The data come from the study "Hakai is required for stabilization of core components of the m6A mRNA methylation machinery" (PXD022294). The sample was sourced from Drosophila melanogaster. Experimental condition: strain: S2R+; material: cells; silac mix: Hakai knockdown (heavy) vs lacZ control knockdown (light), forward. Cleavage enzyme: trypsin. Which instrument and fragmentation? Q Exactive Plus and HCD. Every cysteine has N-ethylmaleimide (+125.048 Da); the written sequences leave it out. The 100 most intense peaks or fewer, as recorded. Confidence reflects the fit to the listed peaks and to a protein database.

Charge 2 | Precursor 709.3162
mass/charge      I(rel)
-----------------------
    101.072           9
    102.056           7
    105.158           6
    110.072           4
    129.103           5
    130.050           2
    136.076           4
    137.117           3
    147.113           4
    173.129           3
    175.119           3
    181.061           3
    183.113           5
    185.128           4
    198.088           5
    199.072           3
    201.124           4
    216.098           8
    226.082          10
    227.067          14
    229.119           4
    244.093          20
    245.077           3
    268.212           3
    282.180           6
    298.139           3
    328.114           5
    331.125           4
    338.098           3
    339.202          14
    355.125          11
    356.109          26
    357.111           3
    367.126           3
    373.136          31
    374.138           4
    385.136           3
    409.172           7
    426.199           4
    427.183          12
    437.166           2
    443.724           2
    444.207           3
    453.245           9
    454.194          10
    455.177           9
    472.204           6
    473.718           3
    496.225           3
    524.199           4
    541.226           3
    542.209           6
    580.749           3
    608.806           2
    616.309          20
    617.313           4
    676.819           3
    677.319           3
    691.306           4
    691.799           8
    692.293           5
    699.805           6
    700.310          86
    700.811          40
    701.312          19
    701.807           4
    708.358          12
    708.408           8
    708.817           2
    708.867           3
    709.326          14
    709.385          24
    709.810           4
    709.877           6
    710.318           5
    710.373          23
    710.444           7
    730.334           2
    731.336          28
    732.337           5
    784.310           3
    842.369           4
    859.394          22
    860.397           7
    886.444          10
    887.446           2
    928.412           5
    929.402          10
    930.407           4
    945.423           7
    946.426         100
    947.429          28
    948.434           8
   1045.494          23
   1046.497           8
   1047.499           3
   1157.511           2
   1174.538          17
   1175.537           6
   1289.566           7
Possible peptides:
#1 QDEVSQDYNGPR[+10.0083] (99%)
Modifications: a heavy SILAC label on R12
Formula: C51[13C]6H86N14[15N]4O24
Error: +2.4 ppm
Bonds covered: 11 of 11
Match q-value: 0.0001
Peaks accounted for:
mz,ion
185.128,y1+
282.180,y2+
339.202,y3+
453.245,y4+
616.309,y5+
731.336,y6+
859.394,y7+
946.426,y8+
473.718,y8++
1045.494,y9+
1174.538,y10+
1289.566,y11+
244.093,b2+
373.136,b3+
472.204,b4+
842.369,y7-NH3+
928.412,y8-H2O+
929.402,y8-NH3+
1157.511,y10-NH3+
226.082,b2-H2O+
227.067,b2-NH3+
355.125,b3-H2O+
356.109,b3-NH3+
454.194,b4-H2O+
455.177,b4-NH3+
541.226,b5-H2O+
542.209,b5-NH3+
784.310,b7-H2O+
101.072,a1+
216.098,a2+
444.207,a4+
700.310,parent-H2O++
201.124,int(EV-CO)
229.119,int(EV)
245.077,int(DE)
331.125,int(SQD)
102.056,Imm-E
136.076,Imm-Y
357.111,b3-NH3+ isotope
374.138,b3+ isotope
617.313,y5+ isotope
700.811,parent-H2O++ isotope
701.312,parent-H2O++ 2nd isotope
701.807,parent-H2O++ 3rd isotope
732.337,y6+ isotope
860.397,y7+ isotope
930.407,y8-NH3+ isotope
947.429,y8+ isotope
948.434,y8+ 2nd isotope
1046.497,y9+ isotope
1047.499,y9+ 2nd isotope
1175.537,y10+ isotope